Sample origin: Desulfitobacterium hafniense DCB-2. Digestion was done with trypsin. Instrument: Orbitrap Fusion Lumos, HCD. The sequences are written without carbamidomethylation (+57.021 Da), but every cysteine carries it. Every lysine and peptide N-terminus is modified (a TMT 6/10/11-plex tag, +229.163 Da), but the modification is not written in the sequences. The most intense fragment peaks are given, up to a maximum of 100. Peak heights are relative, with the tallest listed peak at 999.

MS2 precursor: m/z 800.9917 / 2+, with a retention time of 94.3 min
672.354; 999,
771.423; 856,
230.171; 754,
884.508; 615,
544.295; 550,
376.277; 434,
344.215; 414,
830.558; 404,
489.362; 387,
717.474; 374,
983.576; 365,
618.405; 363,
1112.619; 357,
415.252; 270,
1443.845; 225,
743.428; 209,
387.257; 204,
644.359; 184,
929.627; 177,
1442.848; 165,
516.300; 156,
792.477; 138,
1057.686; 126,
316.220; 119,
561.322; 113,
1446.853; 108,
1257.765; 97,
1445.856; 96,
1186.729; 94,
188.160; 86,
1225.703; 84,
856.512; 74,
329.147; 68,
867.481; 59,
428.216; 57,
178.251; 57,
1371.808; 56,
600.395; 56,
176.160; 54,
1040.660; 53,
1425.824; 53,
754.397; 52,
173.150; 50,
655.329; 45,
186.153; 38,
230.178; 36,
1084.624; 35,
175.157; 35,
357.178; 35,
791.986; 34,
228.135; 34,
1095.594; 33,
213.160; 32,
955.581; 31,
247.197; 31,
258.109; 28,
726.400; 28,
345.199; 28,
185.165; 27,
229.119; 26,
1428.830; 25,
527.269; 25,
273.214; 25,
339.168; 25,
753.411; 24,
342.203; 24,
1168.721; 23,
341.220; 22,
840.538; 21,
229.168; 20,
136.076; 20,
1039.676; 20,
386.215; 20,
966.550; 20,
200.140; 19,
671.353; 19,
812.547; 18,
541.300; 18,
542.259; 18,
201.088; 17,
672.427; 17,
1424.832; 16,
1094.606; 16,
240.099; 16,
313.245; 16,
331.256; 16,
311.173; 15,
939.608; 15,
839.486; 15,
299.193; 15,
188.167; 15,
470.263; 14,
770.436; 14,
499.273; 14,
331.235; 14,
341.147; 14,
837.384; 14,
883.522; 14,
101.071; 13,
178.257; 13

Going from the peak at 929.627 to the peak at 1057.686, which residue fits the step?
A residue mass of 128.059, that of glutamine (Q), matches the observed gap of 128.059.

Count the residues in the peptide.
Its length is 10 residues.

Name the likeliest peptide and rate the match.
NAEQVIVELK (almost certain, 99%)

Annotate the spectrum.
101.071 [immonium Q]; 185.165 [internal VI-CO]; 200.140 [internal QV-CO]; 201.088 [internal AE]; 213.160 [internal VI]; 228.135 [internal QV]; 229.119 [internal VE]; 230.171 [whole tag]; 240.099 [internal EQ-H2O]; 258.109 [internal EQ]; 316.220 [a1]; 329.147 [internal AEQ]; 339.168 [internal EQV-H2O]; 341.220 [internal QVI]; 342.203 [internal IVE]; 344.215 [b1]; 357.178 [internal EQV]; 376.277 [y1]; 387.257 [a2]; 415.252 [b2]; 428.216 [internal AEQV]; 470.263 [internal EQVI]; 489.362 [y2]; 516.300 [a3]; 527.269 [b3-NH3]; 544.295 [b3]; 600.395 [y3-H2O]; 618.405 [y3]; 644.359 [a4]; 655.329 [b4-NH3]; 672.354 [b4]; 717.474 [y4]; 743.428 [a5]; 753.411 [b5-H2O]; 754.397 [b5-NH3]; 771.423 [b5]; 791.986 [precursor-H2O^2+]; 792.477 [precursor-NH3^2+]; 812.547 [y5-H2O]; 830.558 [y5]; 856.512 [a6]; 867.481 [b6-NH3]; 884.508 [b6]; 929.627 [y6]; 955.581 [a7]; 966.550 [b7-NH3]; 983.576 [b7]; 1039.676 [y7-H2O]; 1040.660 [y7-NH3]; 1057.686 [y7]; 1084.624 [a8]; 1094.606 [b8-H2O]; 1095.594 [b8-NH3]; 1112.619 [b8]; 1168.721 [y8-H2O]; 1186.729 [y8]; 1225.703 [b9]; 1257.765 [y9]